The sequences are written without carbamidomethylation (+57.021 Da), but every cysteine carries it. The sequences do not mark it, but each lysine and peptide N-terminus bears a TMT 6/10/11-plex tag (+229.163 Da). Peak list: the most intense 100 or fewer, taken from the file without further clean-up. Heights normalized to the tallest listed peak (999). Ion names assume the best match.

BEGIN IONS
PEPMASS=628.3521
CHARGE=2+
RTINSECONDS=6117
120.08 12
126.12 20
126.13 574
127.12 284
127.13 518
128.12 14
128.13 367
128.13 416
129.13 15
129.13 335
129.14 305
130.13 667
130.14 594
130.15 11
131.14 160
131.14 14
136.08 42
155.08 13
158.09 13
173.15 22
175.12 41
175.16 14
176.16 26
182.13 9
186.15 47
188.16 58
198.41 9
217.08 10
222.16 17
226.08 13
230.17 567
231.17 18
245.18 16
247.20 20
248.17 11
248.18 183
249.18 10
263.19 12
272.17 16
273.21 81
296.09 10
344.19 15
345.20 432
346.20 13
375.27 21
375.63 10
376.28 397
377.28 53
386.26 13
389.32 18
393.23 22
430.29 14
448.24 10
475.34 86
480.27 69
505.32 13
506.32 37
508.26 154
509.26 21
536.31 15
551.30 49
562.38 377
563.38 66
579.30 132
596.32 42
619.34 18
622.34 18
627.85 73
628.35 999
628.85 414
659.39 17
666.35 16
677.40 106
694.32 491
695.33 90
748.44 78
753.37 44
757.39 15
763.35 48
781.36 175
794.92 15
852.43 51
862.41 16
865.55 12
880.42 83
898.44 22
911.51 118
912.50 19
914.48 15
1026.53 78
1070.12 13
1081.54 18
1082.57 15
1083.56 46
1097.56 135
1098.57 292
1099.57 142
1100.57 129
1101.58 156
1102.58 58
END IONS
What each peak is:
| m/z | ion |
|---|---|
| 376.28 | y1 |
| 475.34 | y2 |
| 562.38 | y3 |
| 677.40 | y4 |
| 579.30 | b3 |
| 694.32 | b4 |
| 781.36 | b5 |
| 880.42 | b6 |
| 659.39 | y4-H2O |
| 763.35 | b5-H2O |
| 862.41 | b6-H2O |
| 273.21 | a1 |
| 551.30 | a3 |
| 753.37 | a5 |
| 852.43 | a6 |
| 619.34 | precursor-H2O 2+ |
| 628.35 | precursor 2+ |
| 136.08 | immonium Y |
| 230.17 | whole tag |
| 126.12 | reporter ion |
| 126.13 | reporter ion |
| 127.12 | reporter ion |
| 127.13 | reporter ion |
| 128.12 | reporter ion |
| 128.13 | reporter ion |
| 128.13 | reporter ion |
| 129.13 | reporter ion |
| 129.13 | reporter ion |
| 129.14 | reporter ion |
| 130.13 | reporter ion |
| 130.14 | reporter ion |
| 130.15 | reporter ion |
| 131.14 | reporter ion |
| 131.14 | reporter ion |
| 231.17 | whole tag M+1 |
| 377.28 | y1 M+1 |
| 563.38 | y3 M+1 |
| 628.85 | precursor 2+ M+1 |
| 695.33 | b4 M+1 |
Top hit: AYDDSVK - likely
Observed mass: 1254.690 Da

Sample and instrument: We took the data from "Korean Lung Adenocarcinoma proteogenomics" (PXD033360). Biological source: Homo sapiens. Sample details: material: lung tissue; clinical group: never-smoker lung adenocarcinoma without EGFR or ALK alteration; extract: tryptic peptides, high-pH reversed-phase fraction, global proteome; fraction: 2. The peptides come from proteins digested with trypsin. Instrument and fragmentation method: Q Exactive, HCD.